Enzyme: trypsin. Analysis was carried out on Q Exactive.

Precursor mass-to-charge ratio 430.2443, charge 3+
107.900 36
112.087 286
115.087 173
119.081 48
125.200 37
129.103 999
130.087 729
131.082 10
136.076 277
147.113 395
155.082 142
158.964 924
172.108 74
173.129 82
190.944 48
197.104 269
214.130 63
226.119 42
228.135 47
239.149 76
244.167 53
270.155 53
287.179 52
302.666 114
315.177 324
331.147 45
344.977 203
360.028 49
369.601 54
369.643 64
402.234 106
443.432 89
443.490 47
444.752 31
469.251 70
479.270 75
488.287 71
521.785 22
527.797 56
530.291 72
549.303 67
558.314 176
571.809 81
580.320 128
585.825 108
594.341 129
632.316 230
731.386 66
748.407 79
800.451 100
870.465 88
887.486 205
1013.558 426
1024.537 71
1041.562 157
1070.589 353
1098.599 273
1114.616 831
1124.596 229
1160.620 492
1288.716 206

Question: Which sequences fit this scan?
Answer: TGRPGYVRPGTK 0.99

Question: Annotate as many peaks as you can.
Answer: 112.087 Imm-R-NH3, 129.103 y(1)-H2O, 130.087 y(1)-NH3, 131.082 a(2), 136.076 Imm-Y, 147.113 y(1), 287.179 a(3), 315.177 b(3), 402.234 y(4), 469.251 b(5), 571.809 b(11)++, 585.825 y(11)-NH3++, 594.341 y(11)++, 632.316 b(6), 731.386 b(7), 870.465 b(8)-NH3, 887.486 b(8), 1024.537 b(10)-NH3, 1041.562 b(10), 1124.596 b(11)-H2O, 1288.716 parent

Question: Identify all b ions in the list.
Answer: b3, b5, b6, b7, b8, b10 and b11.

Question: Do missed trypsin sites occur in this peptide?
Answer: None were missed.

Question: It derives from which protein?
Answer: DUF2259 domain-containing protein (FUT82_07340, A0A0B7GSA4, Treponema phagedenis), residues 171 to 182.

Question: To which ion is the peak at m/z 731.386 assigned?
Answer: m/z 731.386 is identified as b(7), representing the first 7 residues (TGRPGYV), charge 1+.